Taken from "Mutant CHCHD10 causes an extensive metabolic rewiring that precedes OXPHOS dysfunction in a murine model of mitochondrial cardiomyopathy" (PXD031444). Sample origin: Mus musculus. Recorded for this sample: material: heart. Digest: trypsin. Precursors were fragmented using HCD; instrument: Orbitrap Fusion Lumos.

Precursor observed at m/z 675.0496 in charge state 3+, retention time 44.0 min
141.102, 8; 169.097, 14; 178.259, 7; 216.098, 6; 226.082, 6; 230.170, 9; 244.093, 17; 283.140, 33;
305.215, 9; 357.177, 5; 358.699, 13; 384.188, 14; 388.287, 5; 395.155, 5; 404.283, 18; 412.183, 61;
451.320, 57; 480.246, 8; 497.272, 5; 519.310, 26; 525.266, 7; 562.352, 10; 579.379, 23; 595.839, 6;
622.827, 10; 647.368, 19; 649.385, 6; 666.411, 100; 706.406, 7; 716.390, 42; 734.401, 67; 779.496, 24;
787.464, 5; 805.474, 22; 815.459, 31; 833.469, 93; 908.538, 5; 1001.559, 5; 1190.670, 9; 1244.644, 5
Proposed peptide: [TMTpro]-VDQSVPANEISQK[TMTpro] (confidence 99%)
PTMs: a TMTpro tag on the N-terminus and a TMTpro tag on K13
Elemental formula: C75[13C]14H149N19[15N]4O29
Mass error: +1.3 ppm
Bonds covered: 11 of 12
Protein match: Small ribosomal subunit protein mS31 (Mrps31, Q61733)
Location: 60-72
Measured neutral mass: 2022.127 Da
Order not fixed by the main ion series: P6-A7
Matched peaks: internal PA-CO 141.102 | internal PA 169.097 | internal QS 216.098 | internal DQ 244.093 | internal PAN 283.140 | tag ion 305.215 | internal NEI 357.177 | b1 404.283 | internal PANE 412.183 | y1 451.320 | b2 519.310 | internal PANEI 525.266 | y2-NH3 562.352 | y2 579.379 | y8²⁺ 595.839 | b3 647.368 | y3-NH3 649.385 | y3 666.411 | a4 706.406 | b4-H2O 716.390 | b4 734.401 | y4 779.496 | a5 805.474 | b5-H2O 815.459 | b5 833.469 | y5 908.538 | b7 1001.559 | y8 1190.670 | b9 1244.644